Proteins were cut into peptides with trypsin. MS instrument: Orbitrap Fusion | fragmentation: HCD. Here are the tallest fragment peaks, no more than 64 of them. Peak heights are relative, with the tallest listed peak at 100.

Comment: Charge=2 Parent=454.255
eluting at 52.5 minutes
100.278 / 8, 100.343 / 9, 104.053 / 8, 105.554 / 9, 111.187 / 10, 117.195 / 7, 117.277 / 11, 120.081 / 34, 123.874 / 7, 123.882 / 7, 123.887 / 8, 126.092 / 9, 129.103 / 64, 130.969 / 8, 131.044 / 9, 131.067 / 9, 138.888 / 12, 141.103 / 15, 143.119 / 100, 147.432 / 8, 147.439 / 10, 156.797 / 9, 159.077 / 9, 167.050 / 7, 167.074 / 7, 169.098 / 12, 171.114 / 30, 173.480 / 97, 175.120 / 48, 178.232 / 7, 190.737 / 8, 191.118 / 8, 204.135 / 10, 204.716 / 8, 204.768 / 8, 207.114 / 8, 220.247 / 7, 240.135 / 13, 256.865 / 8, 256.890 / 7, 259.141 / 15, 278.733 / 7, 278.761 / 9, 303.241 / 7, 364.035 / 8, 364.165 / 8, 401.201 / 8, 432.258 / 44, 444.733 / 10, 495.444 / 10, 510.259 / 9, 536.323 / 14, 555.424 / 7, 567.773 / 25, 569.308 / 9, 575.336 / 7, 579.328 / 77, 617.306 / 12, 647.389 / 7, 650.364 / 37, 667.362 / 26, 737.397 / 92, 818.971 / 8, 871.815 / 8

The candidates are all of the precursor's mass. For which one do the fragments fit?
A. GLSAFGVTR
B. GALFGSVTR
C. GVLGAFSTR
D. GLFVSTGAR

A, GLSAFGVTR. Ion types: b and y; matched: 6 for A, 1 for B, 2 for C and 3 for D.

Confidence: very strong, 99%
Annotation: 175.120 -> y1; 432.258 -> y4; 579.328 -> y5; 650.364 -> y6; 737.397 -> y7; 171.114 -> b2; 259.141 -> y2-NH3; 240.135 -> b3-H2O; 143.119 -> a2; 159.077 -> internal-SA; 120.081 -> imm. F